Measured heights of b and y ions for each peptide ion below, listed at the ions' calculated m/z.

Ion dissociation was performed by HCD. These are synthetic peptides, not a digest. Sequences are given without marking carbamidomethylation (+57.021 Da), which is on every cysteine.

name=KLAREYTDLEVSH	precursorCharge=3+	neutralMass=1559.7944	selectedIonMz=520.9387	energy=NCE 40
Peak m/z	relative abundance	Annotation
156.0768	1000	y1
243.1088	480	y2
342.1772	90	y3
471.2198	50	y4
489.2562	70	b8(2+)
545.7982	20	b9(2+)
584.3038	30	y5
610.3195	20	b10(2+)
660.3149	30	y11(2+)
699.3308	20	y6
716.8570	30	y12(2+)
761.4304	10	b6
977.5051	80	b8
1090.5891	10	b9
1219.6317	30	b10

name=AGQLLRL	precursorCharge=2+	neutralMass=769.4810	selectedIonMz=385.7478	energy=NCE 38
Peak m/z	relative abundance	Annotation
129.0659	390	b2
132.1019	200	y1
257.1244	100	b3
288.2030	570	y2
401.2871	1000	y3
514.3712	890	y4
642.4297	200	y5
699.4512	310	y6

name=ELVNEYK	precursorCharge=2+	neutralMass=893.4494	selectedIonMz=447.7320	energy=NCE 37
Peak m/z	relative abundance	Annotation
147.1128	430	y1
243.1339	80	b2
310.1761	1000	y2
439.2187	160	y3
553.2617	620	y4
652.3301	360	y5
765.4141	30	y6